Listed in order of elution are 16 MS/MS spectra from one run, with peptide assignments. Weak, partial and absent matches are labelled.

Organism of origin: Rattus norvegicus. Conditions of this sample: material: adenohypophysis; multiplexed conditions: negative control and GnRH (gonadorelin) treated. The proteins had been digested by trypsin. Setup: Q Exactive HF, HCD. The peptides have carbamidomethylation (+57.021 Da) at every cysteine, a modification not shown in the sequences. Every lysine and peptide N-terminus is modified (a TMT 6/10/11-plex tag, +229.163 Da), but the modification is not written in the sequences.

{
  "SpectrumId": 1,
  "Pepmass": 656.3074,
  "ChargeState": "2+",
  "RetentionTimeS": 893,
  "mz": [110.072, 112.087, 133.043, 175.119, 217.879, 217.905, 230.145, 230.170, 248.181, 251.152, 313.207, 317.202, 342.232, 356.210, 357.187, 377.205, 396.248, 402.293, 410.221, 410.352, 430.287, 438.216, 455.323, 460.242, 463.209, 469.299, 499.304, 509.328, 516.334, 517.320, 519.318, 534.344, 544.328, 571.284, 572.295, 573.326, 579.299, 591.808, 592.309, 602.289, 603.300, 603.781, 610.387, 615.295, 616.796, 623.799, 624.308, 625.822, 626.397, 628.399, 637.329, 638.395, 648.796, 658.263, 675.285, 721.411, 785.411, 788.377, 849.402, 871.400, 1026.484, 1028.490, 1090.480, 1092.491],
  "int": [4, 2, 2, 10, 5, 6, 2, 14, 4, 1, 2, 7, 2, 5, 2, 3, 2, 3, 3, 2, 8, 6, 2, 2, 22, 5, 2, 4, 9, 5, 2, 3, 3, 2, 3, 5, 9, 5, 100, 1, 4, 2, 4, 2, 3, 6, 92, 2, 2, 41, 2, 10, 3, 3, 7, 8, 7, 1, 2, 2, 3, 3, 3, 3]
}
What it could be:
1. M[+15.9949]M[+15.9949]IPDCQR (prob. 90%)
Explained intensity: 35%
Fragment assignments: {"y1": 175.119, "y3": 463.209, "y5": 675.285, "y6": 788.377, "b1": 377.205, "b3": 637.329, "b5": 849.402, "y5-NH3": 658.263, "b2-CH4SO": 460.242, "b3-CH4SO": 573.326, "b5-CH4SO": 785.411, "precursor-CH4SO^2+": 624.308, "immonium R-NH3": 112.087, "immonium C(cam)": 133.043, "cleaved tag": 230.170}

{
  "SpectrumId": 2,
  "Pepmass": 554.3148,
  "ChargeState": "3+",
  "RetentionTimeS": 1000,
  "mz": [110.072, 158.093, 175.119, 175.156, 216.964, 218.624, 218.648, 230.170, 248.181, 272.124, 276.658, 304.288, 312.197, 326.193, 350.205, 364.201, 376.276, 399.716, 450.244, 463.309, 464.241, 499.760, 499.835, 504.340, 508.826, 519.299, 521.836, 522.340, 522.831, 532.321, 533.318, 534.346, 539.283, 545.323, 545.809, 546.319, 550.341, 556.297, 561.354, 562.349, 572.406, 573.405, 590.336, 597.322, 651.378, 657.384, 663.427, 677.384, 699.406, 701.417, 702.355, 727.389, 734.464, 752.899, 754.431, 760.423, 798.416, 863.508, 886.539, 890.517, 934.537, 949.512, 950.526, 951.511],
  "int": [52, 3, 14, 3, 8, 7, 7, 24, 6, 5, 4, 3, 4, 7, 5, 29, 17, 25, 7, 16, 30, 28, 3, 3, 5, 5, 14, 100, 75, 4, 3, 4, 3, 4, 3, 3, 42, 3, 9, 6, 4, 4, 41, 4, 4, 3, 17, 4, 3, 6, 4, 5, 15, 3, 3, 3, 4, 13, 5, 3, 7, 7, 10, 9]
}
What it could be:
1. M[+15.9949]KEFM[+15.9949]QK (prob. 45%)
Fragment assignments: {"y1": 376.276, "y2": 504.340, "y3": 651.378, "y3^2+": 326.193, "y4^2+": 399.716, "y5^2+": 464.241, "b2": 734.464, "b3": 863.508, "cleaved tag": 230.170}

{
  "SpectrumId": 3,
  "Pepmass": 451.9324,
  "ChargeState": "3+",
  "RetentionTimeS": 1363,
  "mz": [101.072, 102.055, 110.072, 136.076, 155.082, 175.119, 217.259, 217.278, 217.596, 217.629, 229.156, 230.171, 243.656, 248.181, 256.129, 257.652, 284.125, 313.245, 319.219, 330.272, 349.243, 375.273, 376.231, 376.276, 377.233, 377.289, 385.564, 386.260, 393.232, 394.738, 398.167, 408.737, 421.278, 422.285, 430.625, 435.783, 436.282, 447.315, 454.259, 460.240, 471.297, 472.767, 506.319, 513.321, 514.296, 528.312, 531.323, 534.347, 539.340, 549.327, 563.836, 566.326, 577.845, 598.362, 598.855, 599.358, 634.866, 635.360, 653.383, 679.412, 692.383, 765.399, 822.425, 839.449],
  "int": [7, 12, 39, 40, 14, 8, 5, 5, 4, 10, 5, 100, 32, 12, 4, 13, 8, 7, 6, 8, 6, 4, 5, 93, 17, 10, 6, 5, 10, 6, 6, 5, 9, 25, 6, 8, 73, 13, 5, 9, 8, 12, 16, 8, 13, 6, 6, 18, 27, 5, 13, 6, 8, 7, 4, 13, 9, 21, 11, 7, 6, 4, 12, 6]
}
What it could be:
1. YIEGQSAK (prob. 99%)
Explained intensity: 38%
Fragment assignments: {"y1": 376.276, "y2": 447.315, "y3": 534.347, "b1": 393.232, "b2": 506.319, "b3": 635.360, "b4": 692.383, "y7-NH3^2+": 472.767, "immonium Q": 101.072, "immonium E": 102.055, "immonium Y": 136.076, "cleaved tag": 230.171}

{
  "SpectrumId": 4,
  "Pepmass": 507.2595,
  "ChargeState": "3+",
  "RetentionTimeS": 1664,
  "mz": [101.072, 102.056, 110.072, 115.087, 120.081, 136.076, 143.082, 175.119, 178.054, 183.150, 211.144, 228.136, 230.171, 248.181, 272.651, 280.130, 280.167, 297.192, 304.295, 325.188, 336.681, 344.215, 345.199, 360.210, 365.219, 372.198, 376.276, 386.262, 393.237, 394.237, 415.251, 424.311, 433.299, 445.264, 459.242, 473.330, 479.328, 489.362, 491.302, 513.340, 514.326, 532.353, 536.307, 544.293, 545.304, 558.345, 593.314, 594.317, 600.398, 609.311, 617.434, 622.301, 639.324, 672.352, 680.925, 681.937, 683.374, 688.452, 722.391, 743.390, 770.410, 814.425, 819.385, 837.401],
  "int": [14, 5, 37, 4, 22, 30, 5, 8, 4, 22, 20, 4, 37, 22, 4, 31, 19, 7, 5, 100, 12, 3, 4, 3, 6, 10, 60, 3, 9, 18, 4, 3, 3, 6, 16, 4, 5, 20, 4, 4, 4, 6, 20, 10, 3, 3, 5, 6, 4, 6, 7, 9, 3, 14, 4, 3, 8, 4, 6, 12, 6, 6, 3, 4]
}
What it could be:
1. DNYQSFCK (prob. 99%)
Explained intensity: 32%
Fragment assignments: {"y1": 376.276, "y2": 536.307, "y3": 683.374, "y4": 770.410, "b1": 345.199, "b2": 459.242, "b3": 622.301, "b5": 837.401, "b5-H2O": 819.385, "a3": 594.317, "immonium Q": 101.072, "immonium F": 120.081, "immonium Y": 136.076, "cleaved tag": 230.171}

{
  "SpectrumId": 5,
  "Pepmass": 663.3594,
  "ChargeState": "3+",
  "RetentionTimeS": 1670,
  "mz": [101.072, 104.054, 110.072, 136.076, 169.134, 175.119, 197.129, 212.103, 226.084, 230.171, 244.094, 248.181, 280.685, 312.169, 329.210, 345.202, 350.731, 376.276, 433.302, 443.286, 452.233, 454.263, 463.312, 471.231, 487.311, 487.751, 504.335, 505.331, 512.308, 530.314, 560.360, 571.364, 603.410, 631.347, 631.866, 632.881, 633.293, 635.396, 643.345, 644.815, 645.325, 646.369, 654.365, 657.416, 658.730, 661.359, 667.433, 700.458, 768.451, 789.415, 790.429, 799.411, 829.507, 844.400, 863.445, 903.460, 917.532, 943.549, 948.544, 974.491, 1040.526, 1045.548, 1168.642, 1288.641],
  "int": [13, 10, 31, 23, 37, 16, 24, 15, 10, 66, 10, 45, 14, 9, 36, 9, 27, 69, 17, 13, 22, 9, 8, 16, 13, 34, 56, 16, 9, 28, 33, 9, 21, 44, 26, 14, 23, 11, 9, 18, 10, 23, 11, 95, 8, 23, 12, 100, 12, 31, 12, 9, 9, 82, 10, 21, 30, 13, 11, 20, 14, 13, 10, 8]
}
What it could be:
1. NVSMQNAANEPVQK (prob. 99%)
Explained intensity: 38%
Fragment assignments: {"y1": 376.276, "y2": 504.335, "y3": 603.410, "y4": 700.458, "y4^2+": 350.731, "y5": 829.507, "y6": 943.549, "b2": 443.286, "b3": 530.314, "b4": 661.359, "b5": 789.415, "b6": 903.460, "b7": 974.491, "b8": 1045.548, "y2-NH3": 487.311, "b3-H2O": 512.308, "b4-H2O": 643.345, "immonium Q": 101.072, "immonium M": 104.054, "cleaved tag": 230.171}

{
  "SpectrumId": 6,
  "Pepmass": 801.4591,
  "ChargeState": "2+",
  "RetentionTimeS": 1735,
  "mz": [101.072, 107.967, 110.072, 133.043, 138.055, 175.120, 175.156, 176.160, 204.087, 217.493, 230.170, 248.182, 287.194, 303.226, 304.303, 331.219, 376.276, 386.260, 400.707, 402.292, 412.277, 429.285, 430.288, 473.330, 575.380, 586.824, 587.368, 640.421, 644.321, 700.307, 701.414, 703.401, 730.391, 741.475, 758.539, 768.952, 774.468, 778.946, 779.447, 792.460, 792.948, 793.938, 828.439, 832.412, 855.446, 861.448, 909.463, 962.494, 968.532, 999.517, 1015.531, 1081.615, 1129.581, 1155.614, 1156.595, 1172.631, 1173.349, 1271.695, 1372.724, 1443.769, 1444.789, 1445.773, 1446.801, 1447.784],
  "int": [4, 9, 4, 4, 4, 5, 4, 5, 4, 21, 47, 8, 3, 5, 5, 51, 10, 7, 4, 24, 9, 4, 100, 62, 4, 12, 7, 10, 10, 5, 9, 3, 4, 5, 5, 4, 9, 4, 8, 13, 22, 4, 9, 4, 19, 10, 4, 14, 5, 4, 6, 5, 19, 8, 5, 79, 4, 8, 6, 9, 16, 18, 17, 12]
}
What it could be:
1. TVPLTCNNPK (prob. 99%)
Explained intensity: 64%
Fragment assignments: {"y1": 376.276, "y2": 473.330, "y3": 587.368, "y4": 701.414, "y5": 861.448, "y6": 962.494, "y8": 1172.631, "y8^2+": 586.824, "y9": 1271.695, "b1": 331.219, "b2": 430.288, "b4": 640.421, "b5": 741.475, "b8": 1129.581, "y8-NH3": 1155.614, "b2-H2O": 412.277, "a1": 303.226, "a2": 402.292, "precursor-H2O^2+": 792.460, "precursor-NH3^2+": 792.948, "int. PLTCNN": 700.307, "immonium C(cam)": 133.043, "cleaved tag": 230.170}

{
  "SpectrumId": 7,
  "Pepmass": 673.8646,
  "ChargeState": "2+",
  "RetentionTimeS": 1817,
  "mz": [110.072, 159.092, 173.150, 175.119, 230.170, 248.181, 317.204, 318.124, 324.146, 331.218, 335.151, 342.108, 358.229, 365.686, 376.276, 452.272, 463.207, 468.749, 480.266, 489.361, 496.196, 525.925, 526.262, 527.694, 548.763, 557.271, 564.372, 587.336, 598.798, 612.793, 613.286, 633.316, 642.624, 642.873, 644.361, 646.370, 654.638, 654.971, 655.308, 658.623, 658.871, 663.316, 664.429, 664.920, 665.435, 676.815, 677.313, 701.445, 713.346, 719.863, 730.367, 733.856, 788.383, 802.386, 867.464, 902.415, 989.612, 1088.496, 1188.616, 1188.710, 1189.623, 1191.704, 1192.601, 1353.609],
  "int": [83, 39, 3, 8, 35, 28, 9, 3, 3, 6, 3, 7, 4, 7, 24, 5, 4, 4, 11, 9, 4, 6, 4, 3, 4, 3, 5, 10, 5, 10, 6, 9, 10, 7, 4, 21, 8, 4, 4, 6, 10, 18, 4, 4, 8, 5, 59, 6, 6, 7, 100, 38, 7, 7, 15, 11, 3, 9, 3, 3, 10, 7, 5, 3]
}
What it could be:
1. SYPCSFK (prob. 85%)
Explained intensity: 13%
Fragment assignments: {"y1": 376.276, "y5": 867.464, "b1": 317.204, "b2": 480.266, "a2": 452.272, "cleaved tag": 230.170}

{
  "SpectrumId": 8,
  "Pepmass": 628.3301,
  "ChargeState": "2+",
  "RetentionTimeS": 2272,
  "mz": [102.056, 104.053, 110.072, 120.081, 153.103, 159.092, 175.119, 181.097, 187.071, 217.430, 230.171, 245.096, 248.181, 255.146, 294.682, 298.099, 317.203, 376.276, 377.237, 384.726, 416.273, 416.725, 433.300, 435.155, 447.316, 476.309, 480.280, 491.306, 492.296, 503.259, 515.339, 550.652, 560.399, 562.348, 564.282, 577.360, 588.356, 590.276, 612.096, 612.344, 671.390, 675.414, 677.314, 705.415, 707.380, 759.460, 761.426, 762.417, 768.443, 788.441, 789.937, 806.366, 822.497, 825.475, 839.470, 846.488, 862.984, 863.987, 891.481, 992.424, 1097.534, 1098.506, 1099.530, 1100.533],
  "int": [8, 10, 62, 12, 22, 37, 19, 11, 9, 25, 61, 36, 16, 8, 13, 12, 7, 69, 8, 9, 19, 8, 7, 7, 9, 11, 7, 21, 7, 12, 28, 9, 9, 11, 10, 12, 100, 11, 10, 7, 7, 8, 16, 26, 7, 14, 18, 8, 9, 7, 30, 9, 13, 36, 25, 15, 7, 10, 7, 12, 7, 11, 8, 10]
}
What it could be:
1. FGCICTLR (prob. 90%)
Explained intensity: 10%
Fragment assignments: {"y1": 175.119, "b1": 377.237, "b4": 707.380, "immonium F": 120.081, "cleaved tag": 230.171}

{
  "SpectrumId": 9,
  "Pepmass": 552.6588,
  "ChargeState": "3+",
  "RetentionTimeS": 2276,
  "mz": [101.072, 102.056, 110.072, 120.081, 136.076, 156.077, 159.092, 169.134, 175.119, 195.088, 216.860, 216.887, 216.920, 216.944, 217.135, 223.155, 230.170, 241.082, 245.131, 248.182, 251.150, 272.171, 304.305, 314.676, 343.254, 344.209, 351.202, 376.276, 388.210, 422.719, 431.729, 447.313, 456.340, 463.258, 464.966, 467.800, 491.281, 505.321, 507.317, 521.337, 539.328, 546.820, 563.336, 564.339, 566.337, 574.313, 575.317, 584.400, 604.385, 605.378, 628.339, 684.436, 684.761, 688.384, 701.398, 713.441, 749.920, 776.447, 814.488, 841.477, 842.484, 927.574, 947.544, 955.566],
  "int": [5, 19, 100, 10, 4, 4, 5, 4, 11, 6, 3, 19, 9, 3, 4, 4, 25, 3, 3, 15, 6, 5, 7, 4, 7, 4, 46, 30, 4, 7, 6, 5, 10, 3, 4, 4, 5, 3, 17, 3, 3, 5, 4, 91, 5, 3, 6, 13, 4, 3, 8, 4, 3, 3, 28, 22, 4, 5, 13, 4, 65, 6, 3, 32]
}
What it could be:
1. LLQEEIHGMK (prob. 99%)
Explained intensity: 72%
Fragment assignments: {"y1": 376.276, "y2": 507.317, "y3": 564.339, "y4": 701.398, "y4^2+": 351.202, "y5": 814.488, "b1": 343.254, "b2": 456.340, "b3": 584.400, "b4": 713.441, "b5": 842.484, "b6": 955.566, "b7^2+": 546.820, "y6-H2O^2+": 463.258, "a6": 927.574, "int. HG": 195.088, "int. IH-CO": 223.155, "int. IH": 251.150, "immonium Q": 101.072, "immonium E": 102.056, "immonium H": 110.072, "cleaved tag": 230.170}

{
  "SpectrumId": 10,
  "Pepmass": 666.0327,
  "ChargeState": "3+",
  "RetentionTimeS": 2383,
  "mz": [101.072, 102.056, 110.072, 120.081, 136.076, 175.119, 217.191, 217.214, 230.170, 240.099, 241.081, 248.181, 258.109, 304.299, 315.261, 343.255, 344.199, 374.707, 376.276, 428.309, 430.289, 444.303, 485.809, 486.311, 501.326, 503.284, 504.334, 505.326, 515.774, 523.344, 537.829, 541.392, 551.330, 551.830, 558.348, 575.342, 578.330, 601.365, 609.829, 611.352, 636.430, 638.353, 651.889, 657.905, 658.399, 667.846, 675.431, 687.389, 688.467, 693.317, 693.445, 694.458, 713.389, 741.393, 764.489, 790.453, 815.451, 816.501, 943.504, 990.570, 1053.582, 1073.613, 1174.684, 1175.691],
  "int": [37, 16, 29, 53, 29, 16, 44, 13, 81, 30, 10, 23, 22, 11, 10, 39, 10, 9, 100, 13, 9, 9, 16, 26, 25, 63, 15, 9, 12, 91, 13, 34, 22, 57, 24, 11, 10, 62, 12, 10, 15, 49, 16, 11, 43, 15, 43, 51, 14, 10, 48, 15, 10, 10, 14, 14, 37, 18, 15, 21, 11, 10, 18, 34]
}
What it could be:
1. LSAGEQQSSDAGLFK (prob. 99%)
Explained intensity: 44%
Fragment assignments: {"y1": 376.276, "y2": 523.344, "y3": 636.430, "y4": 693.445, "y5": 764.489, "y8": 1053.582, "b1": 343.255, "b2": 430.289, "b3": 501.326, "b4": 558.348, "b5": 687.389, "b6": 815.451, "b7": 943.504, "a1": 315.261, "int. AGE-H2O": 240.099, "int. AGE": 258.109, "immonium Q": 101.072, "immonium E": 102.056, "immonium F": 120.081, "cleaved tag": 230.170}
Probable co-eluting peptide: LTVDGLEK, 2+, precursor 666.91. Ions: b2 444.303, b4 658.399, y4 675.431, y5 790.453, y7 990.570

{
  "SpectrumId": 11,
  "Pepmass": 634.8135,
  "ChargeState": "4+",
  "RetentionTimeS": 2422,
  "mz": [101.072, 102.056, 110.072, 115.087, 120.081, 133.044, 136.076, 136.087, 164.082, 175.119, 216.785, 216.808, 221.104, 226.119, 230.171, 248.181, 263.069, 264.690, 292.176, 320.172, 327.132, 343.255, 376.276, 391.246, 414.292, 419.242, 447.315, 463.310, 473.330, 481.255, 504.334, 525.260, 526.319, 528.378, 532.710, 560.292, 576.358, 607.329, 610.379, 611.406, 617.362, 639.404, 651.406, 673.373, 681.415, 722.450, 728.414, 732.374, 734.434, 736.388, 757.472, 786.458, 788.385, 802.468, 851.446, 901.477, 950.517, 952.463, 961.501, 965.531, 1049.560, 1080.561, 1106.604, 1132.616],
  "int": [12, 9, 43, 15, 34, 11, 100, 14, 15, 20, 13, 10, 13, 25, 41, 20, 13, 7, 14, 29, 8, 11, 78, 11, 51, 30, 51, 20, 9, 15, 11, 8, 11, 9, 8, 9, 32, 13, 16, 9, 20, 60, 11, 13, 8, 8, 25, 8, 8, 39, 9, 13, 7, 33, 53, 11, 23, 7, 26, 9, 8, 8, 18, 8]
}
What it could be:
1. IAPQYYDM[+15.9949]SNFPQCEAK (prob. 99%)
Explained intensity: 52%
Fragment assignments: {"y1": 376.276, "y2": 447.315, "y3": 576.358, "y4": 736.388, "y6": 961.501, "y6^2+": 481.255, "b1": 343.255, "b2": 414.292, "b4": 639.404, "b5": 802.468, "b6": 965.531, "b7": 1080.561, "a4": 611.406, "int. PQ": 226.119, "int. DM[+15.9949]": 263.069, "int. YY": 327.132, "immonium Q": 101.072, "immonium E": 102.056, "immonium F": 120.081, "immonium C(cam)": 133.044, "immonium Y": 136.076, "cleaved tag": 230.171}

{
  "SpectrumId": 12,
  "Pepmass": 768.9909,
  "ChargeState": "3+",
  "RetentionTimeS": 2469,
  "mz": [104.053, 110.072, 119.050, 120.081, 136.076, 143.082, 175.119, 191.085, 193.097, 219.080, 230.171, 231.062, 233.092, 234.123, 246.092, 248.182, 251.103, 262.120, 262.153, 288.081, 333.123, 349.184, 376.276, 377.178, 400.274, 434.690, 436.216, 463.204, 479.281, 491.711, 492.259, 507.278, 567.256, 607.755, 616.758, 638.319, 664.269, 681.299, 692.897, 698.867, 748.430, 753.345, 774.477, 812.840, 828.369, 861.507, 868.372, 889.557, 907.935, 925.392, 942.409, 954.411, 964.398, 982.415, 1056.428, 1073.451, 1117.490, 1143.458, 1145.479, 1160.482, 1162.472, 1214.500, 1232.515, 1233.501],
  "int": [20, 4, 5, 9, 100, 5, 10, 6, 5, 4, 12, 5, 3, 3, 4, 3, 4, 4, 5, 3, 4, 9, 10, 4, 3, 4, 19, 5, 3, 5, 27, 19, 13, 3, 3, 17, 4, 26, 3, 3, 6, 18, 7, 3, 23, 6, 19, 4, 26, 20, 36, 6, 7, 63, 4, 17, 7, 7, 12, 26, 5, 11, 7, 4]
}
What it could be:
1. GGYMDDGGYSMNFNMSSSR (prob. 99%)
Explained intensity: 78%
Fragment assignments: {"y1": 175.119, "y2": 262.153, "y3": 349.184, "y4": 436.216, "y5": 567.256, "y6": 681.299, "y7": 828.369, "y8": 942.409, "y9": 1073.451, "y10": 1160.482, "b3": 507.278, "b4": 638.319, "b5": 753.345, "b6": 868.372, "b7": 925.392, "b8": 982.415, "b9": 1145.479, "b10": 1232.515, "y6-NH3": 664.269, "y9-NH3": 1056.428, "y10-NH3": 1143.458, "b8-H2O": 964.398, "b10-H2O": 1214.500, "a3": 479.281, "a9": 1117.490, "int. SM-CO": 191.085, "int. SM": 219.080, "int. DD": 231.062, "int. YS-H2O": 233.092, "int. NF-CO": 234.123, "int. MN": 246.092, "int. YS": 251.103, "int. NF": 262.120, "int. DDG": 288.081, "int. SMN": 333.123, "immonium M": 104.053, "immonium F": 120.081, "immonium Y": 136.076, "cleaved tag": 230.171}

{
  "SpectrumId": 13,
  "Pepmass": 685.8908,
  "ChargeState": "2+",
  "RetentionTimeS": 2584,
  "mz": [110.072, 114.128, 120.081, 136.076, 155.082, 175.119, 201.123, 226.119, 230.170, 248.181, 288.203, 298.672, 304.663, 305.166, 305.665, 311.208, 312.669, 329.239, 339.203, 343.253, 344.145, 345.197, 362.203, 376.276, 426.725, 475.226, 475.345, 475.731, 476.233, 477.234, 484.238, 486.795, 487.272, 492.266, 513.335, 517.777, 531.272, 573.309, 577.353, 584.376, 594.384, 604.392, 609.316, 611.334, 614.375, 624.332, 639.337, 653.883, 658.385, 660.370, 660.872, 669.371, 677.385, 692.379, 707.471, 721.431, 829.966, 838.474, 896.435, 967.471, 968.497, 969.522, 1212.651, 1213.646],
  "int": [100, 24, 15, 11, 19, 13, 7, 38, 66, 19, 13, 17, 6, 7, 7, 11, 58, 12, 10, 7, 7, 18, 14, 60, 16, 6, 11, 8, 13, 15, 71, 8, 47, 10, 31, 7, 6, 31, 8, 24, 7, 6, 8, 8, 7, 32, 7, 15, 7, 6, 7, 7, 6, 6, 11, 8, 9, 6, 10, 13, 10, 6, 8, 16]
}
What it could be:
1. DFFQEVK (prob. 90%)
Explained intensity: 19%
Fragment assignments: {"y1": 376.276, "y2": 475.345, "y3": 604.392, "b1": 345.197, "b2": 492.266, "b3": 639.337, "b5": 896.435, "a3": 611.334, "immonium F": 120.081, "cleaved tag": 230.170}
Probable co-eluting peptide: VPPAIHQLYLDSNK, 3+, precursor 685.07. Ions: y3 577.353, b4 594.384, y4 692.379, b5 707.471

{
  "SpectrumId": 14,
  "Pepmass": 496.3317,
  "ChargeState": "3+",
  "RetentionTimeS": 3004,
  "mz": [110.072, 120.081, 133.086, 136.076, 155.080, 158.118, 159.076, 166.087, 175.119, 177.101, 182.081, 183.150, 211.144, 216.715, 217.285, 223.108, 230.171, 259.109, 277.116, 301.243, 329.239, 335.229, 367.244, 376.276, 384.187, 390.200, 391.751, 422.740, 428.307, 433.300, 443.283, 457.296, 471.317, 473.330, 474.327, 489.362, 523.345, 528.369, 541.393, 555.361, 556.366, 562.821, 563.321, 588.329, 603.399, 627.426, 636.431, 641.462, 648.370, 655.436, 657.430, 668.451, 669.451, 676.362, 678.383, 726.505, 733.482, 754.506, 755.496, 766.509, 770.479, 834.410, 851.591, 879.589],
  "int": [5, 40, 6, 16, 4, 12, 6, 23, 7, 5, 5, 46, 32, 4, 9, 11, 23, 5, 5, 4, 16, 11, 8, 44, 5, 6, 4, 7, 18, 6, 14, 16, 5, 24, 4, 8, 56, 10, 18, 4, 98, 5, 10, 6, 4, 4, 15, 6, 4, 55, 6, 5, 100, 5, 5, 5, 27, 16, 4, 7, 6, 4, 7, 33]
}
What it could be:
1. VVINVPIFK (prob. 99%)
Explained intensity: 35%
Fragment assignments: {"y1": 376.276, "y2": 523.345, "y3": 636.431, "y4": 733.482, "y4^2+": 367.244, "b1": 329.239, "b2": 428.307, "b3": 541.393, "b4": 655.436, "b5": 754.506, "a1": 301.243, "a5": 726.505, "immonium F": 120.081, "cleaved tag": 230.171}

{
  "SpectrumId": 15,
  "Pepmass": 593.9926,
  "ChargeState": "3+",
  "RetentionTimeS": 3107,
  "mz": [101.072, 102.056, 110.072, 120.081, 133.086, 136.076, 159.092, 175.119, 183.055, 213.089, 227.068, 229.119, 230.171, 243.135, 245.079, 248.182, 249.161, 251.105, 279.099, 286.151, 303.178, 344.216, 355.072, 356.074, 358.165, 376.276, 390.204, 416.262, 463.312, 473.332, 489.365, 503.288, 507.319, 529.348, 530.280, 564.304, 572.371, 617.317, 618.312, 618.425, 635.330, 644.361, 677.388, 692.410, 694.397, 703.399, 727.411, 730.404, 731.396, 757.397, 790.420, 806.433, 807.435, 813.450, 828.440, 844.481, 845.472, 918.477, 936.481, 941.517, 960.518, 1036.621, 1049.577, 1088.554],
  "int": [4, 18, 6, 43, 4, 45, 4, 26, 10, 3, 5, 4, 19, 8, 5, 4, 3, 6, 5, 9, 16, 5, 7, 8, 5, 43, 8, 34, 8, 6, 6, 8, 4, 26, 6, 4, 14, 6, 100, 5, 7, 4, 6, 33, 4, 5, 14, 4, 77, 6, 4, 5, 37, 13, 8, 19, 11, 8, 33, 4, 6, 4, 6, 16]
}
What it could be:
1. CLDILEDYLIQR (prob. 99%)
Explained intensity: 66%
Fragment assignments: {"y1": 175.119, "y2": 303.178, "y3": 416.262, "y4": 529.348, "y5": 692.410, "y6": 807.435, "y7": 936.481, "y8": 1049.577, "b1": 390.204, "b2": 503.288, "b3": 618.312, "b4": 731.396, "b5": 844.481, "b7": 1088.554, "y2-NH3": 286.151, "y6-NH3": 790.420, "y7-H2O": 918.477, "a4": 703.399, "int. ED-H2O": 227.068, "int. LD": 229.119, "int. LE": 243.135, "int. ED": 245.079, "int. DY-CO": 251.105, "int. DY": 279.099, "immonium Q": 101.072, "immonium E": 102.056, "immonium Y": 136.076, "cleaved tag": 230.171}

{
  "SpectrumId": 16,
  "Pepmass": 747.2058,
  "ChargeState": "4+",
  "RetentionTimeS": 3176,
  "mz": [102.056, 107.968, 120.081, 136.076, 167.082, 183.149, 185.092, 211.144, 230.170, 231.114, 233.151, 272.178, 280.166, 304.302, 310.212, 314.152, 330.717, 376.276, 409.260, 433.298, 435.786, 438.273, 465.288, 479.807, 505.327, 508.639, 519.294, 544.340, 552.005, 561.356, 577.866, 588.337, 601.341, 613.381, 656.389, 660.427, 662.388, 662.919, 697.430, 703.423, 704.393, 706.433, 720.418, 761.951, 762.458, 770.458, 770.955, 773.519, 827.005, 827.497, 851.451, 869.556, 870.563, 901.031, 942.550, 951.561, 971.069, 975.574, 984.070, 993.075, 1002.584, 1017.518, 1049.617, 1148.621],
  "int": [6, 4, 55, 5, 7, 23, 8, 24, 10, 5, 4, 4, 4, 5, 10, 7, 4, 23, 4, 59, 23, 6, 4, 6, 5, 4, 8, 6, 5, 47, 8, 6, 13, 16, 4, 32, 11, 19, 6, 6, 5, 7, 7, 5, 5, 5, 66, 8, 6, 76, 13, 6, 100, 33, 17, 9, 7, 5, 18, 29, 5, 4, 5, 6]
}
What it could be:
1. EIEKPVAVSELFTTLPIVQGK (prob. 99%)
Explained intensity: 79%
Fragment assignments: {"y1": 376.276, "y2": 433.298, "y3": 561.356, "y4": 660.427, "y4^2+": 330.717, "y5": 773.519, "y6": 870.563, "y6^2+": 435.786, "b3": 601.341, "b4^2+": 479.807, "b6^2+": 577.866, "b7^2+": 613.381, "b8^2+": 662.919, "b9^2+": 706.433, "b10^2+": 770.955, "b11^2+": 827.497, "b12^2+": 901.031, "b13^2+": 951.561, "b9-H2O^2+": 697.430, "b10-H2O^2+": 761.951, "b13-H2O^2+": 942.550, "b14-H2O^2+": 993.075, "b15-H2O^2+": 1049.617, "int. LP-CO": 183.149, "int. LP": 211.144, "int. PIV": 310.212, "int. PIVQ": 438.273, "immonium E": 102.056, "immonium F": 120.081, "cleaved tag": 230.170, "b10-H2O^2+ isotope": 762.458}